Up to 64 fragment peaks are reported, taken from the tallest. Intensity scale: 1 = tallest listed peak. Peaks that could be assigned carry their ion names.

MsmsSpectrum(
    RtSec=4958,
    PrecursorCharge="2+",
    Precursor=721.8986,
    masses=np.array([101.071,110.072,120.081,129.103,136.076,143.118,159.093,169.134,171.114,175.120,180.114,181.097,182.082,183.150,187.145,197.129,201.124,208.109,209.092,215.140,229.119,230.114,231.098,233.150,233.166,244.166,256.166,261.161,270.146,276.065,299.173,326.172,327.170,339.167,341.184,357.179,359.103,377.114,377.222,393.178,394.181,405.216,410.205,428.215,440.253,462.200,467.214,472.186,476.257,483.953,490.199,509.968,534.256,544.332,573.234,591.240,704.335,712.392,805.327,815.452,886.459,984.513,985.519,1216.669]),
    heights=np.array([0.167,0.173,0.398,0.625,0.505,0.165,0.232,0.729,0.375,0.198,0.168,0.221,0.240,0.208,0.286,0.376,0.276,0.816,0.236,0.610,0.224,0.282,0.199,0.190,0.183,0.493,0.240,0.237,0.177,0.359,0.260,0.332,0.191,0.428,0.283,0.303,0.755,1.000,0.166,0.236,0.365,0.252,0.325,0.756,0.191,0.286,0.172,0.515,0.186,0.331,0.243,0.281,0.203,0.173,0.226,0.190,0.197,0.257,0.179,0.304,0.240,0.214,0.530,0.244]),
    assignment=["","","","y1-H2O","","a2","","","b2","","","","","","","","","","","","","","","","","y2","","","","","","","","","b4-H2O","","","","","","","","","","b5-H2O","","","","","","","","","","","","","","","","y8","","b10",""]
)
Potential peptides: {"VATSVVEEGLDVPK": "65%", "something else": "35%"}

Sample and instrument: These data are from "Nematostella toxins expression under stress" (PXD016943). Biological source: Nematostella vectensis. Enzyme used for proteolysis: trypsin. MS2 spectra: HCD, acquired on Q Exactive.